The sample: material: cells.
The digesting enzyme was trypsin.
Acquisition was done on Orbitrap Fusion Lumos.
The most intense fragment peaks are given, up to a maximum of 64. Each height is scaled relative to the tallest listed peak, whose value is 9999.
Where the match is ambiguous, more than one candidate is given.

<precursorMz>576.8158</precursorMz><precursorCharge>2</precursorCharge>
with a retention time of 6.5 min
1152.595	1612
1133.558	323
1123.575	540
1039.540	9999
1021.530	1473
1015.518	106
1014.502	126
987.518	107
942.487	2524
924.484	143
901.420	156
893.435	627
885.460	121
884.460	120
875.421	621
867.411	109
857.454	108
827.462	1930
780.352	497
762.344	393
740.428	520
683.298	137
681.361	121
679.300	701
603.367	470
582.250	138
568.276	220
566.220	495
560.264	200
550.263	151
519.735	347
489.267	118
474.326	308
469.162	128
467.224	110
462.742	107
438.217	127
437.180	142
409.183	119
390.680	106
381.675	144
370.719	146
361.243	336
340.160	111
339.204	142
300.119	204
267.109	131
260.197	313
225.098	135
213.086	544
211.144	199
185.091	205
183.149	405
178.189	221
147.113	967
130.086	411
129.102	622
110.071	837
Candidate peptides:
  IPDSHEITLK - 0.50
  IPDSHEITIK - 0.50
These differ only by I and L, which have the same mass.
Peak labels for the first candidate: 110.071: Imm-H; 129.102: y1-18; 130.086: y1-17; 147.113: y1; 183.149: a2; 185.091: int(PD-28); 211.144: b2; 213.086: int(PD); 225.098: int(SH); 260.197: y2; 267.109: int(HE); 300.119: int(PDS); 340.160: b6^2+; 361.243: y3; 370.719: y6^2+; 437.180: int(PDSH); 438.217: b8-18^2+; 462.742: y8-18^2+; 467.224: int(SHEI); 474.326: y4; 550.263: b5; 566.220: int(PDSHE); 603.367: y5; 679.300: b6; 740.428: y6; 827.462: y7; 875.421: b8-18; 893.435: b8; 924.484: y8-18; 942.487: y8; 1021.530: y9-18; 1039.540: y9